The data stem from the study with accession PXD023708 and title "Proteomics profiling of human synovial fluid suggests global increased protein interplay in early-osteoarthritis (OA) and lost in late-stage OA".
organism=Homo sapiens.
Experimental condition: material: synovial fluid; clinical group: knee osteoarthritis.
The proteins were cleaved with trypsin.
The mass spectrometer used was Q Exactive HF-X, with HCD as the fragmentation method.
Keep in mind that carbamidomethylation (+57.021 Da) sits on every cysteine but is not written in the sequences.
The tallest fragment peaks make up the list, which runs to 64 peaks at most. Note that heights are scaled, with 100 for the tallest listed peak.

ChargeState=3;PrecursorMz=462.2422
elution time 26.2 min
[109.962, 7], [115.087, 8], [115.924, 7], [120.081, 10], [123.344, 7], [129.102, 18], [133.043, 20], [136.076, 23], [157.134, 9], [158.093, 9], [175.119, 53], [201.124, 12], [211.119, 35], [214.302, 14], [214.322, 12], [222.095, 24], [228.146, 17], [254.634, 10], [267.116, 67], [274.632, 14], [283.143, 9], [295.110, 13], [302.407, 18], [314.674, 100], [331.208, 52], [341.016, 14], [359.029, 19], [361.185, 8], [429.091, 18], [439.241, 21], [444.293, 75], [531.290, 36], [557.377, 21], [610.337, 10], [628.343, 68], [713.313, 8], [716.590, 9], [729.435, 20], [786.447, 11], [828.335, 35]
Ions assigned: y1 +R at 175.119 | y3 +GV at 331.208 | y4 +L at 444.293 | y5 +L at 557.377 | y8 +GGN[Deamidated] at 786.447 | b2 +AR at 228.146 | b4 +PN at 439.241 | b7 +CGG at 713.313 | b8 +N[Deamidated] at 828.335 | y1-NH3 at 158.093 | b2-NH3 at 211.119 | immonium C(cam) at 133.043
Possible peptides:
* ARPNCGGN[Deamidated]LLGVR	very strong, 99%
Elemental formula: C56H97N21O18S | Monoisotopic mass: 1383.7041 Da | Precursor mass error: +0.5 ppm | Share of listed intensity explained: 38% | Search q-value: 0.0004 | From protein: Aggrecan core protein (ACAN, P16112) | Position in protein: 314-326 | Taxon: Homo sapiens | Observed mass: 1383.705 Da